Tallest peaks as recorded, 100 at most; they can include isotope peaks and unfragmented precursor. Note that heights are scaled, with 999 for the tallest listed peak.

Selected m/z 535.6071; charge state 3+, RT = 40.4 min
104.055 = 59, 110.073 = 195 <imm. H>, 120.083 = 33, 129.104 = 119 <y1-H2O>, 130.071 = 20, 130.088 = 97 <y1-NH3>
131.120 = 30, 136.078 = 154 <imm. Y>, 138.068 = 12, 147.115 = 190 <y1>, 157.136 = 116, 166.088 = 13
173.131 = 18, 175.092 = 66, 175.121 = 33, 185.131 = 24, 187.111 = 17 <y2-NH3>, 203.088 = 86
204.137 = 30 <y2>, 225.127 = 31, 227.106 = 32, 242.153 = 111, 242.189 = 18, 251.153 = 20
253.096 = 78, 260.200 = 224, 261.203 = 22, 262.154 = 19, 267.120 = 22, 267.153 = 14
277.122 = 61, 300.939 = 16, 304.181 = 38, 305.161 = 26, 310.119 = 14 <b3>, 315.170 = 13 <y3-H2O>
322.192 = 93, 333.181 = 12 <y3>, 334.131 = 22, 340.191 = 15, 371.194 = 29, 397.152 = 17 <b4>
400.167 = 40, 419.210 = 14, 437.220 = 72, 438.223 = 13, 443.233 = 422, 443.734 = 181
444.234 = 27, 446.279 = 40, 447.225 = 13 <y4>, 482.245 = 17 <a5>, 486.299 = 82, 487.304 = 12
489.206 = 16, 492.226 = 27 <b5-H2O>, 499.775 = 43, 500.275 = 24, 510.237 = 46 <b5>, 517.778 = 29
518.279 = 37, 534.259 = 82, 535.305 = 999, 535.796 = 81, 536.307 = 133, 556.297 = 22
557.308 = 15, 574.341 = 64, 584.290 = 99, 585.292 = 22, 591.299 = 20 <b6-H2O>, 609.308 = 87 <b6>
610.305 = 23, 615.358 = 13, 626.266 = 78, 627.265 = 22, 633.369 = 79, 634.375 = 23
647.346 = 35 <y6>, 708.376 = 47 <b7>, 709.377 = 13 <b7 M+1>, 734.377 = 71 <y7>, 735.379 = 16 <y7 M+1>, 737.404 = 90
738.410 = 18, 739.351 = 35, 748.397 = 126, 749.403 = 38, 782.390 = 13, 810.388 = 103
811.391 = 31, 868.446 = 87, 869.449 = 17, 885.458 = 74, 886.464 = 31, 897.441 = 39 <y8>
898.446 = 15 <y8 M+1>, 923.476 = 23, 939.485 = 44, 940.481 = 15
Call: GHDSIVVYSISNEGK
ID confidence: 99%
Formula: C69H109N19O25
Theoretical neutral mass: 1603.7842 Da
Mass error: +9.5 ppm
Matched intensity: 21%
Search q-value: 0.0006
Source protein: Lactonase family protein (RAK27_01420, A0AAW9JP01)
Order not shown by the fragments: G1-D3, I10-S11
Further peaks fit a co-eluting peptide: ALHDFPEIK, 2+, precursor 535.30. Ions: b2 = 185.131 | y2 = 260.200 | b3 = 322.192 | b4 = 437.220 | y4 = 486.299 | b5 = 584.290 | y5 = 633.369 | y6 = 748.397 | b7 = 810.388 | y7 = 885.458 | b8 = 923.476

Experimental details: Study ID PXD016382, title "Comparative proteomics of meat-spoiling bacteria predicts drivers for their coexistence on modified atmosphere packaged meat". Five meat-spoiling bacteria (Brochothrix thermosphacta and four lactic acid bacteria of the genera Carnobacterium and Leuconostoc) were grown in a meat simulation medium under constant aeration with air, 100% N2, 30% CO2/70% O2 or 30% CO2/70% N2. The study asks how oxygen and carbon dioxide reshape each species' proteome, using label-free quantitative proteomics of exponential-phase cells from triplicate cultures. Sample conditions: material: bacterial cells; medium: meat simulation medium; time: exponential growth phase. Digestion protease: trypsin. Spectra were acquired by HCD fragmentation; the instrument was Q Exactive HF-X.